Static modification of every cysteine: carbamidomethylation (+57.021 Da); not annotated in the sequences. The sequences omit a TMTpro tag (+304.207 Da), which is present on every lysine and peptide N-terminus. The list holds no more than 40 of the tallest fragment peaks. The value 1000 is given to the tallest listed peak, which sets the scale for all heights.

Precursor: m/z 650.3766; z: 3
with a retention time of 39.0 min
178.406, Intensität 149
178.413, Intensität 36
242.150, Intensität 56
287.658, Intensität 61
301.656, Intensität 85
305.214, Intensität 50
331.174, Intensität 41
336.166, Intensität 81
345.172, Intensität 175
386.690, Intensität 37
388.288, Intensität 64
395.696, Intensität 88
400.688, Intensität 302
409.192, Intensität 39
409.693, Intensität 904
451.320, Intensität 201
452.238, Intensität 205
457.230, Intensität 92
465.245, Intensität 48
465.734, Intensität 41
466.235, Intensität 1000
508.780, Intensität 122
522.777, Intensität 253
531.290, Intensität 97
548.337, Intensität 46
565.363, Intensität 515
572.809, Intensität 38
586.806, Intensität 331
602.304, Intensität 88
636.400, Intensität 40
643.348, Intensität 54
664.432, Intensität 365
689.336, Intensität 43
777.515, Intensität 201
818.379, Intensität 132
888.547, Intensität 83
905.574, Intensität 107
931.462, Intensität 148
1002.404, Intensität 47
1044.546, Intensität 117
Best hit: CHSELIQLVNK (almost certain, 99%)
Chemical formula: C73[13C]14H147N19[15N]4O24S; Share of listed intensity explained: 83%; Backbone bonds with an ion: 10 of 10; Taxon: Homo sapiens; Specificity: one end was not made by the enzyme
Labelled peaks:
int. IQ: 242.15
b2++: 301.66
intact tag: 305.21
b3-H2O++: 336.17
b3++: 345.17
b4-H2O++: 400.69
b4++: 409.69
y1: 451.32
b5-H2O++: 457.23
b1: 465.25
b5++: 466.24
b6++: 522.78
y2-NH3: 548.34
y2: 565.36
b7++: 586.81
b2: 602.30
b8++: 643.35
y3: 664.43
b3: 689.34
y4: 777.52
b4: 818.38
y5-NH3: 888.55
y5: 905.57
b5: 931.46
b6: 1044.55

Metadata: Sample: Homo sapiens. The digestion used trypsin. MS instrument: Orbitrap Fusion Lumos | fragmentation: HCD.